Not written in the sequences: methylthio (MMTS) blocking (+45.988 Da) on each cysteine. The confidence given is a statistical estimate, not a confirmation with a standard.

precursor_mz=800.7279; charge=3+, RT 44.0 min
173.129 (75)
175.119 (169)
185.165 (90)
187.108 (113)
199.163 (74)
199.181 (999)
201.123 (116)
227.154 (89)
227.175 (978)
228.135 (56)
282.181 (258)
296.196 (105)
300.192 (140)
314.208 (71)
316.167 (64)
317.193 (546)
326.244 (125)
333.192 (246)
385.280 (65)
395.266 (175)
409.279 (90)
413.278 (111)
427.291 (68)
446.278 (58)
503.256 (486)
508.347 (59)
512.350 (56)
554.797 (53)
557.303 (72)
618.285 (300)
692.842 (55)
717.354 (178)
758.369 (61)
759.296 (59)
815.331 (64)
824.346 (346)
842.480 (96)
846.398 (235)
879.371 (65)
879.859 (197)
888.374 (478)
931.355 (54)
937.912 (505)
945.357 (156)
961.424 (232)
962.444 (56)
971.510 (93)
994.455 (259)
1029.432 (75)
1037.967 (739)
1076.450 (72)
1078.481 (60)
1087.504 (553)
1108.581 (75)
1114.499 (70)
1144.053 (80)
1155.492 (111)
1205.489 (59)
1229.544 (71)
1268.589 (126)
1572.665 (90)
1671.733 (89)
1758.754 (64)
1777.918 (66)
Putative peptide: LLVSLVQGNRDEDDEVDADAAR, probability 99%
Precursor mass error: +2.3 ppm | Share of listed intensity explained: 77% | Cleavages seen: 16 of 21 | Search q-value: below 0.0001 | Protein's organism: Diaphorina citri | Order taken from the database: G8-D11, A18-D19
Marked peaks: 175.119 -> y1; 317.193 -> y3; 503.256 -> y5; 618.285 -> y6; 717.354 -> y7; 846.398 -> y8; 961.424 -> y9; 1076.450 -> y10; 1205.489 -> y11; 824.346 -> y15^2; 888.374 -> y16^2; 937.912 -> y17^2; 994.455 -> y18^2; 1037.967 -> y19^2; 1087.504 -> y20^2; 1144.053 -> y21^2; 227.175 -> b2; 326.244 -> b3; 413.278 -> b4; 1572.665 -> y14-18; 879.371 -> y16-18^2; 879.859 -> y16-17^2; 395.266 -> b4-18; 508.347 -> b5-18; 199.181 -> a2; 385.280 -> a4; 173.129 -> internal-SL-28; 187.108 -> internal-VS; 201.123 -> internal-SL; 228.135 -> internal-VQ; 282.181 -> internal-LVS-18; 300.192 -> internal-LVS

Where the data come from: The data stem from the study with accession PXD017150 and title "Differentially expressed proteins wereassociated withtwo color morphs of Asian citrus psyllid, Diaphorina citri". This sample is of Diaphorina citri origin. Enzymatic digestion was performed using trypsin. MS used: Q Exactive.